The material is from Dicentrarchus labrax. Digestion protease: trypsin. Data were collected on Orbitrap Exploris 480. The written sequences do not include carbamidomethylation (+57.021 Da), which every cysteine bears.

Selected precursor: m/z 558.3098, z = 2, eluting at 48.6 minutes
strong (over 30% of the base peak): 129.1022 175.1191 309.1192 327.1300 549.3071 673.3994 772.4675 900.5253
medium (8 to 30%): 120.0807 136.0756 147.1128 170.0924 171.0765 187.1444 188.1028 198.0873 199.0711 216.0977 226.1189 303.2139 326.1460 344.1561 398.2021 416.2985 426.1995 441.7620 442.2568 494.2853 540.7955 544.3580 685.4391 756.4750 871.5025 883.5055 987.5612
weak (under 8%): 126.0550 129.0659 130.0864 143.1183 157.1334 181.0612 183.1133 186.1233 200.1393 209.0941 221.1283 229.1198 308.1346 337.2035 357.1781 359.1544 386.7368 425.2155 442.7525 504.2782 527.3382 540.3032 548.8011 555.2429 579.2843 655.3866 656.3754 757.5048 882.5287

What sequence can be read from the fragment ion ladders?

The uncharged mass of the precursor at m/z 558.3098 (2+) is 1114.605 Da.

y series, reading in from the C-terminus, initial value water plus a proton (19.018):
y1 175.1191: +156.1013 = R
y2 303.2139: +128.0948 = K
y3 416.2985: +113.0846 = L/I
y4 544.3580: +128.0595 = Q
y5 673.3994: +129.0414 = E
y6 772.4675: +99.0681 = V
y7 900.5253: +128.0578 = Q
y8 987.5612: +87.0359 = S
Intact peptide (MH+) less the final y ion: 128.05 = Q

Starting from a proton (1.007), the b series reads from the N-terminus:
b2 216.0977: +215.0904 = a mass that would fit N + T, or Q + S
b3 344.1561: +128.0584 = Q

Record: peptide QSQVEQLKR, matched; mass 1114.609 Da, calculated. Caveat: nothing in these steps tells L from I.

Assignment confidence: 99%
Peak annotations:
175.1191  y1
188.1028  a2
198.0873  b2-H2O
199.0711  b2-NH3
216.0977  b2
229.1198  internal-VE
303.2139  y2
326.1460  b3-H2O
327.1300  b3-NH3
337.2035  y5²⁺
344.1561  b3
357.1781  internal-QVE
386.7368  y6²⁺
416.2985  y3
425.2155  b4-H2O
426.1995  b4-NH3
441.7620  y7-H2O²⁺
442.2568  y7-NH3²⁺
494.2853  y8²⁺
544.3580  y4
549.3071  p-H2O²⁺
555.2429  b5-NH3
655.3866  y5-H2O
656.3754  y5-NH3
673.3994  y5
772.4675  y6
883.5055  y7-NH3
900.5253  y7
987.5612  y8